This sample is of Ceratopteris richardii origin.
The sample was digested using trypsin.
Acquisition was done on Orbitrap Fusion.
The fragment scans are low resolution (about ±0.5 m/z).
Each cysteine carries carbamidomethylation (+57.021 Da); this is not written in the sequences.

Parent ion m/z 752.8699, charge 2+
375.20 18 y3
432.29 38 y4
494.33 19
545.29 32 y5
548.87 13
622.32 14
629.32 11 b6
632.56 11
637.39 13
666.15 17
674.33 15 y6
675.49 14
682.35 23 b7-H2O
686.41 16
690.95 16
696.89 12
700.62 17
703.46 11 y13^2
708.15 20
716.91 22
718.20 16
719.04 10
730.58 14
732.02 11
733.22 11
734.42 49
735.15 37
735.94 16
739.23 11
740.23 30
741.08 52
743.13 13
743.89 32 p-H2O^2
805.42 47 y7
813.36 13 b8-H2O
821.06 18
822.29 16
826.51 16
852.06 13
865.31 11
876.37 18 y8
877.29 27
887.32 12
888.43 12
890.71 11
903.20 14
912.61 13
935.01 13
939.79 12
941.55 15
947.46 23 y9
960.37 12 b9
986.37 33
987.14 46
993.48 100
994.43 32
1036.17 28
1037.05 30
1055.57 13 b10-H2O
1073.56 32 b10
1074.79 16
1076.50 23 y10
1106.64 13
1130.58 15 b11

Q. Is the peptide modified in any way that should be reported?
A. Modifications to report: none.

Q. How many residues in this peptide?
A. 14 amino acid residues.

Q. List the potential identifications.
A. VDITEAAMELGAER
Certainty: 99%
Not ruled out: none in contention

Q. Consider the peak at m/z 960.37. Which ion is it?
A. m/z 960.37 corresponds to b9, i.e. the first 9 residues (VDITEAAME), charge 1+.

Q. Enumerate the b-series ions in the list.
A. b6, b9, b10 and b11.